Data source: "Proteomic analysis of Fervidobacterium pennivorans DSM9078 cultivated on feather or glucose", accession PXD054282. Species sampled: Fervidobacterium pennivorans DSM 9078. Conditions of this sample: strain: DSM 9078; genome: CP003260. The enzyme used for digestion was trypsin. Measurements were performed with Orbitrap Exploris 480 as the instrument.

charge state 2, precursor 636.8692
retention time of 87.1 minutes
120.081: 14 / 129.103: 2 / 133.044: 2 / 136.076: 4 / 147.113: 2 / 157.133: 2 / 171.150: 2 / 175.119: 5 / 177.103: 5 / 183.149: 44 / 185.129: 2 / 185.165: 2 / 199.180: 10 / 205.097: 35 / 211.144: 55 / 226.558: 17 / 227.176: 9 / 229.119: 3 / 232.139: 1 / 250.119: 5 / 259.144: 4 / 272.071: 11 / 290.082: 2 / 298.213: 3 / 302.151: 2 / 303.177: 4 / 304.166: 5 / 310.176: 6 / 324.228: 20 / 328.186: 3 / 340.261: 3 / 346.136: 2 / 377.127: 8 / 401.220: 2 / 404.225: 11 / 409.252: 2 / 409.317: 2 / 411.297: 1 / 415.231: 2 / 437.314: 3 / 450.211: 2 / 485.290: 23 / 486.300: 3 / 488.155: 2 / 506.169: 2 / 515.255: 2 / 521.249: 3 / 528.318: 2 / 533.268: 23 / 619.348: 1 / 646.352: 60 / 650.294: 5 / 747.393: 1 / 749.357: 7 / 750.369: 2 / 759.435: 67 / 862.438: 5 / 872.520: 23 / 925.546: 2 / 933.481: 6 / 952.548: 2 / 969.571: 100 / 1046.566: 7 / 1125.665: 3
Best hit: FGVPLILETAGR
Estimated confidence: firm
PTMs: none; Precursor mass error: +0.1 ppm; Intensity explained: 79%; From protein: Short-chain dehydrogenase (Ferpe_0485, H9UAT0); Taxon: Fervidobacterium pennivorans
Ion assignments: immonium F = 120.081 | y(1) = 175.119 | a(2) = 177.103 | internal PL-CO = 183.149 | internal LI-CO = 199.180 | b(2) = 205.097 | internal PL = 211.144 | internal LI = 227.176 | y(2) = 232.139 | y(3) = 303.177 | b(3) = 304.166 | internal PLI = 324.228 | internal LIL = 340.261 | b(4) = 401.220 | y(4) = 404.225 | internal PLIL = 437.314 | y(9)++ = 485.290 | y(5)-H2O = 515.255 | y(5) = 533.268 | y(6) = 646.352 | y(7) = 759.435 | y(8) = 872.520 | b(9)-H2O = 952.548 | y(9) = 969.571 | y(11) = 1125.665